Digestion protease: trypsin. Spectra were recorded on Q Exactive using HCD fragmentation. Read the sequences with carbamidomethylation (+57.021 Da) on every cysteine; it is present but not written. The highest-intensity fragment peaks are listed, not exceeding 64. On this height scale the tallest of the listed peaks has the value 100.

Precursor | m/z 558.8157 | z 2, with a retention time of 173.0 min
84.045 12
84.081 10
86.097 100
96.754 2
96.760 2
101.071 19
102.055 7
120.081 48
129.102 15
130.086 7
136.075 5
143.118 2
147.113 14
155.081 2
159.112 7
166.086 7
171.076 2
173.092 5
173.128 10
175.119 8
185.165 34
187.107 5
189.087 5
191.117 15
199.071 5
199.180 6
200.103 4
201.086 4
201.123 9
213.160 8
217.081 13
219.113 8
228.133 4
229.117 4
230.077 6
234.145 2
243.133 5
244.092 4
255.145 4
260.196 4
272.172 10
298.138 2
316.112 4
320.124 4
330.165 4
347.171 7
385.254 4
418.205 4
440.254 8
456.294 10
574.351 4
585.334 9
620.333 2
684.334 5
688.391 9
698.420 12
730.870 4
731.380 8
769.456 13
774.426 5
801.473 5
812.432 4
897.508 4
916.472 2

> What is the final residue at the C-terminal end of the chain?
Residue: lysine (K).

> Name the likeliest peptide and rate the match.
1) ESVLNLNISK	high

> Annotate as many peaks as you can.
- imm E-H2O, 84.045
- imm K-NH3, 84.081
- imm L/I, 86.097
- a1, 102.055
- y1-H2O, 129.102
- y1-NH3, 130.086
- y1, 147.113
- a2, 189.087
- b2-H2O, 199.071
- b2, 217.081
- y2, 234.145
- b3-H2O, 298.138
- y5, 574.351
- y6, 688.391
- y7, 801.473
Apparently also in the isolation window: FAQALEALPR, 2+, precursor 558.31. Ions: y1 175.119, b2 219.113, y2 272.172, b3 347.171, y3 385.254, b4 418.205, y4 456.294, y5 585.334, y6 698.420, y7 769.456, y8 897.508